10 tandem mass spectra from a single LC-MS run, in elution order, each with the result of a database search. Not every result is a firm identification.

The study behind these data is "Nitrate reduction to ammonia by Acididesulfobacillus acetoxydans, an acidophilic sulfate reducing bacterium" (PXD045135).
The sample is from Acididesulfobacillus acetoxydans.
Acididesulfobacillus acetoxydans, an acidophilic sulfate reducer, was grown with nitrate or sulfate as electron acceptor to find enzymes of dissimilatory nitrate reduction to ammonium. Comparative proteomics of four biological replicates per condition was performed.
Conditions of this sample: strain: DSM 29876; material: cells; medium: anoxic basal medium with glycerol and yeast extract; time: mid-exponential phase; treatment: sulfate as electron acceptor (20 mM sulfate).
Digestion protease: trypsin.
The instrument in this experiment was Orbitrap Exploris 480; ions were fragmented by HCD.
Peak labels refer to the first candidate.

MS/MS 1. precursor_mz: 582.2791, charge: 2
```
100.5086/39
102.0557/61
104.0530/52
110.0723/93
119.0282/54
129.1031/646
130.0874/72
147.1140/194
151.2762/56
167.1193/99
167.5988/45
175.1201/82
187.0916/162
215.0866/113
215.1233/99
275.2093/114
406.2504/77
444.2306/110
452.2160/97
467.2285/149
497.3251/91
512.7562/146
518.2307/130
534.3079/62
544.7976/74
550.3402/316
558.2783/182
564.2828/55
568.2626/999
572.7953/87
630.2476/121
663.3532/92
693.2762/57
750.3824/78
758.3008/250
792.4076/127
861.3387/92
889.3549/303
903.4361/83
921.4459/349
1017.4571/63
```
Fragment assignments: 147.1140 = y1 +K, 275.2093 = y2 +K, 406.2504 = y3 +M, 534.3079 = y4 +Q, 663.3532 = y5 +E, 792.4076 = y6 +E, 903.4361 = y7 +E[Dehydrated], 452.2160 = y7²⁺, 630.2476 = b5, 758.3008 = b6 +Q, 889.3549 = b7 +M, 1017.4571 = b8 +K, 129.1031 = y1-H2O, 130.0874 = y1-NH3, 102.0557 = imm(E), 104.0530 = imm(M)
Peptide call: M[Oxidation]IE[Dehydrated]EEQMKK
Reliability: 80%
Runners-up: M[Oxidation]IEE[Dehydrated]EQMKK 5%
The site of the modification is ambiguous.
Measured neutral mass: 1162.544 Da

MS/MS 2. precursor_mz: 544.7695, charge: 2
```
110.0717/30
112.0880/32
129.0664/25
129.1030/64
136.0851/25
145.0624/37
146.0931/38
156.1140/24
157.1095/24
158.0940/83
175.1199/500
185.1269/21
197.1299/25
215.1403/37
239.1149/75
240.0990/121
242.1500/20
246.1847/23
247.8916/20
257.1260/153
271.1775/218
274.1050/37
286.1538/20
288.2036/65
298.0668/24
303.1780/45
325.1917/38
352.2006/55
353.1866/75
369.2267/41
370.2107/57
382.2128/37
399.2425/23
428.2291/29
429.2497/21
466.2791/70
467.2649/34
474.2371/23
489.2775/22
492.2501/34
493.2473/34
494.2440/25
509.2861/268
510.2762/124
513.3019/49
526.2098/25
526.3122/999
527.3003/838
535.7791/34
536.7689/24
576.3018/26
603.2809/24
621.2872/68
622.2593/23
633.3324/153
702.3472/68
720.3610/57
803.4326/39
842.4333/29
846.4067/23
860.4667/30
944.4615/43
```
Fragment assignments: nothing assigned
Peptide call: not identified
Measured neutral mass: 1087.524 Da

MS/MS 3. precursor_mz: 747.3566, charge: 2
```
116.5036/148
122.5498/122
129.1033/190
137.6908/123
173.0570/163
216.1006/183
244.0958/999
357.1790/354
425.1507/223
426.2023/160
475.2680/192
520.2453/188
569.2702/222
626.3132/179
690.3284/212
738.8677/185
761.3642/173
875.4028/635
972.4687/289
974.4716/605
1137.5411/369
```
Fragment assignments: 475.2680 = y4, 761.3642 = y7 +NGN[Deamidated], 875.4028 = y8 +N, 974.4716 = y9 +V, 1137.5411 = y10 +Y, 569.2702 = y10²⁺, 173.0570 = b2 +DG, 244.0958 = b3 +A, 357.1790 = b4 +L, 520.2453 = b5 +Y, 129.1033 = y1-H2O, 216.1006 = a3
Peptide call: DGALYVNNGN[Deamidated]GRDK
Reliability: 90%
Runners-up: DGALYVNN[Deamidated]GNGRDK 5%
The site of the modification is ambiguous.
Formula: C61H96N20O24; Calculated monoisotopic mass: 1492.6906 Da; Precursor error: +5.4 ppm; Measured neutral mass: 1492.699 Da

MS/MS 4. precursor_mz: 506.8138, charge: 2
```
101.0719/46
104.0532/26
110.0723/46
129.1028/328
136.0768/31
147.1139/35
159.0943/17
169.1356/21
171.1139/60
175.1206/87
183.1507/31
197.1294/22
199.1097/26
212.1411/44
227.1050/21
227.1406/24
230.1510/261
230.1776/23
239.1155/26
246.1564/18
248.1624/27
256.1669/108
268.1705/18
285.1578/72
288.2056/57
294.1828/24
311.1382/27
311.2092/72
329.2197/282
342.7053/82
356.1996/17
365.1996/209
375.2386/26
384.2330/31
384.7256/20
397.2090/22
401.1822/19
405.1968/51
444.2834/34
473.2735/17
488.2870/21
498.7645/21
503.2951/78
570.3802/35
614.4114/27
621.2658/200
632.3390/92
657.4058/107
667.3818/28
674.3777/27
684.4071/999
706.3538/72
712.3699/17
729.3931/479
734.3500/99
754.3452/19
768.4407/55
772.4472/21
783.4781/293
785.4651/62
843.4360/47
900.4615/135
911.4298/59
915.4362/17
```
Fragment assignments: 175.1206 = y1 +R, 288.2056 = y2 +I, 488.2870 = y4 +AE, 294.1828 = y5²⁺ +V, 684.4071 = y6 +P, 342.7053 = y6²⁺, 783.4781 = y7 +V, 230.1510 = b2 +TK, 329.2197 = b3 +V, 667.3818 = y6-NH3, 212.1411 = b2-H2O, 311.2092 = b3-H2O, 169.1356 = int. VP-CO, 171.1139 = int. VA, 197.1294 = int. VP, 397.2090 = int. PVAE
Peptide call: TKVPVAEIR
Reliability: 99%
Formula: C45H81N13O13; Calculated monoisotopic mass: 1011.6077 Da; Precursor error: +5.3 ppm; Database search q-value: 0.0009; Measured neutral mass: 1011.613 Da

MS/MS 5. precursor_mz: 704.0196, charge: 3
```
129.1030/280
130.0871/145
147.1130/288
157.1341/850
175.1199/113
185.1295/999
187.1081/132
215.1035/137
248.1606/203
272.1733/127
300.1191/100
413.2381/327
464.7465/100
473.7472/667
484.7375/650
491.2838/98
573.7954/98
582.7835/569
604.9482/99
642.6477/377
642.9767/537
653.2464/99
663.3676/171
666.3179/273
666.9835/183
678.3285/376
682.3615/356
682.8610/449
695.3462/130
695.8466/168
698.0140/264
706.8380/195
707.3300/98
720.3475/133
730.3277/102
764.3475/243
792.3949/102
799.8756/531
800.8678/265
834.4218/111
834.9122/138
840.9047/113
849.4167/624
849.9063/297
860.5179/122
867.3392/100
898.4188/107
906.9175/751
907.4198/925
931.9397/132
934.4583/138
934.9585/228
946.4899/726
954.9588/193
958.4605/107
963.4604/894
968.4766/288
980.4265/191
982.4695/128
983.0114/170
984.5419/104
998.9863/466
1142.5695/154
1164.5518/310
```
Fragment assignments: 147.1130 = y1 +K, 248.1606 = y2 +T, 491.2838 = y5 +TAA, 663.3676 = y7 +AT, 946.4899 = y10 +PGE, 473.7472 = y10²⁺, 695.8466 = y14²⁺, 764.3475 = y15²⁺ +D[Cation:Na], 799.8756 = y16²⁺ +A, 906.9175 = y18²⁺ +DV, 604.9482 = y18³⁺, 963.4604 = y19²⁺ +L, 998.9863 = y20²⁺ +A, 666.3179 = y20³⁺, 185.1295 = b2 +LA, 413.2381 = b4 +LD, 720.3475 = b7 +VAD[Cation:Na], 1164.5518 = b11, 582.7835 = b11²⁺, 931.9397 = b19²⁺, 982.4695 = b20²⁺ +T, 129.1030 = y1-H2O, 130.0871 = y1-NH3, 187.1081 = y4-NH3²⁺, 464.7465 = y10-H2O²⁺, 840.9047 = y17-NH3²⁺, 898.4188 = y18-NH3²⁺, 954.9588 = y19-NH3²⁺, 157.1341 = a2, 698.0140 = precursor-H2O³⁺, 215.1035 = int. DV, 300.1191 = int. SDP, 907.4198 = y18²⁺ iso1
Peptide call: LALDVADNKSDPGEATTAATK + a sodium ion in place of a proton (+21.982 Da) (site open)
Reliability: 90%
Measured neutral mass: 2109.037 Da

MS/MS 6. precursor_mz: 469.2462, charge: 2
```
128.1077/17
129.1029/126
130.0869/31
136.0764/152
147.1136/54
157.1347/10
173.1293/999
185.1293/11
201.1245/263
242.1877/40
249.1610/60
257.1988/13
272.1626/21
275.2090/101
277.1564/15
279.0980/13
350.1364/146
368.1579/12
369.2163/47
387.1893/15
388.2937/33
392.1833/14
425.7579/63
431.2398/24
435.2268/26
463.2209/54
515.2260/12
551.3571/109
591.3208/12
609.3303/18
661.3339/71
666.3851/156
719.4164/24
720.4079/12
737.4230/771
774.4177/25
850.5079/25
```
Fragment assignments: 147.1136 = y1 +K, 431.2398 = y3 +HF, 661.3339 = y5 +TE, 774.4177 = y6 +L, 277.1564 = b2 +YL, 129.1029 = y1-H2O, 130.0869 = y1-NH3, 387.1893 = b6-H2O²⁺, 249.1610 = a2, 136.0764 = imm(Y)
Peptide call: YLTEHFK
Reliability: 60%
Measured neutral mass: 936.478 Da

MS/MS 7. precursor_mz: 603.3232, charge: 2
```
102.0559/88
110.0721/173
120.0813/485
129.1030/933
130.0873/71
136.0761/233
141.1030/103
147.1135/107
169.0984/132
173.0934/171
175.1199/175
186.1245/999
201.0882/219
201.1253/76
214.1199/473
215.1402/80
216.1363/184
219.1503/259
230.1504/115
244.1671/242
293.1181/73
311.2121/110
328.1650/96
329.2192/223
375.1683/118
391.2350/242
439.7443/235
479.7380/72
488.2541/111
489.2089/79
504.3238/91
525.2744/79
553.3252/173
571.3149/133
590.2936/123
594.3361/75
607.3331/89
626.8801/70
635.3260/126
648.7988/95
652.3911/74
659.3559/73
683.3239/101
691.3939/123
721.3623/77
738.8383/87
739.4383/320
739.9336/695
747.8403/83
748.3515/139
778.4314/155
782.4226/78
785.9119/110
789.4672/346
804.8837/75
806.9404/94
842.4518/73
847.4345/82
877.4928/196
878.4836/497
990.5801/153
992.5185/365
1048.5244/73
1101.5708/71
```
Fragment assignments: 147.1135 = y1 +K, 244.1671 = y2 +P, 391.2350 = y3 +F, 504.3238 = y4 +I, 878.4836 = y7 +PNY, 439.7443 = y7²⁺, 992.5185 = y8 +N, 214.1199 = b2 +NV, 328.1650 = b3 +N, 129.1030 = y1-H2O, 130.0873 = y1-NH3, 488.2541 = y8-NH3²⁺, 186.1245 = a2, 375.1683 = int. PNY, 489.2089 = int. NPNY, 635.3260 = int. PNYIF, 120.0813 = imm(F), 136.0761 = imm(Y)
Peptide call: NVNPNYIFPK
Reliability: 99%
Formula: C57H84N14O15; Calculated monoisotopic mass: 1204.6241 Da; Precursor error: +6.5 ppm; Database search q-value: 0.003; Measured neutral mass: 1204.632 Da

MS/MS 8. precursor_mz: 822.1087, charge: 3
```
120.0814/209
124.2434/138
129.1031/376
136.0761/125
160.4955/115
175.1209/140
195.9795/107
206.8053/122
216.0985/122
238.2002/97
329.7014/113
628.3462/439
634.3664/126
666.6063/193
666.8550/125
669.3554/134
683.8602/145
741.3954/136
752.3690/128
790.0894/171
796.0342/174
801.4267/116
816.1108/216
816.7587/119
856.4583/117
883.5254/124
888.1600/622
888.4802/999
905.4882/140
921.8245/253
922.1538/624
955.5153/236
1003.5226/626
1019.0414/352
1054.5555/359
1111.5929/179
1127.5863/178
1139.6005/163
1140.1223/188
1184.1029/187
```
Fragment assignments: 175.1209 = y1 +R, 628.3462 = y5, 856.4583 = y7 +N[Deamidated]I, 1054.5555 = y9 +PT, 1111.5929 = y10 +G, 1019.0414 = y19²⁺, 1139.6005 = y22²⁺ +GLA, 816.1108 = precursor-H2O³⁺
Peptide call: VSGLAGVERAVEGQGPTN[Deamidated]IPNLER
Reliability: 85%
Formula: C104H174N32O37; Calculated monoisotopic mass: 2463.2718 Da; Precursor error: +13.2 ppm; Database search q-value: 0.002; Measured neutral mass: 2463.304 Da

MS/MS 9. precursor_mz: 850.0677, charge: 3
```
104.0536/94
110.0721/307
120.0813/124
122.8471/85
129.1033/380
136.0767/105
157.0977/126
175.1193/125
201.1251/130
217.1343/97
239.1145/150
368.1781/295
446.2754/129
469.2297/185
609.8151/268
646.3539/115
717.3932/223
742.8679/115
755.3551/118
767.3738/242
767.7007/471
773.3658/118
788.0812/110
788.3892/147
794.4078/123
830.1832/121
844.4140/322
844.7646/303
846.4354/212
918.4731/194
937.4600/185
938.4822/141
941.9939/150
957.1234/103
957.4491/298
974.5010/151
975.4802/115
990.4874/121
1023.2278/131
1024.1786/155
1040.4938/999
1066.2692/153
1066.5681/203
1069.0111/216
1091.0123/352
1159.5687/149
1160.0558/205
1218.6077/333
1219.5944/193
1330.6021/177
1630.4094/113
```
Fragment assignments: 175.1193 = y1 +R, 446.2754 = y4 +IGT, 646.3539 = y6 +AE, 717.3932 = y7 +A, 846.4354 = y8 +E, 974.5010 = y9 +Q, 1218.6077 = y11 +PF, 609.8151 = y11²⁺, 1040.4938 = y18²⁺, 1091.0123 = y19²⁺ +T, 1159.5687 = y20²⁺ +H, 773.3658 = y20³⁺, 368.1781 = b3 +MVH, 469.2297 = b4 +T, 1330.6021 = b11, 957.4491 = y9-NH3, 844.4140 = precursor-NH3³⁺, 239.1145 = int. HT, 104.0536 = imm(M), 110.0721 = imm(H), 120.0813 = imm(F)
Peptide call: MVHTPWNEEAIPFQEAAEIGTR + a sodium ion in place of a proton (+21.982 Da) (site open)
Reliability: 40%
Measured neutral mass: 2547.181 Da

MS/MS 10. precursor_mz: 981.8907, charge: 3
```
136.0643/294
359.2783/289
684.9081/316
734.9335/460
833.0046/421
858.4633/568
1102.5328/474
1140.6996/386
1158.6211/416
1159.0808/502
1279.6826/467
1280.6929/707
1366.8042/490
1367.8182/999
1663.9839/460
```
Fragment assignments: 1140.6996 = y10, 1366.8042 = y12 +PE, 1663.9839 = y15 +PVT, 1279.6826 = b12, 1280.6929 = b12 iso1, 1367.8182 = y12 iso1
Peptide call: NTGFRPALPPEVPVTPEPTLSELVILR picked at isotope +1
Reliability: 60%
Measured neutral mass: 2942.650 Da (M+1 peak)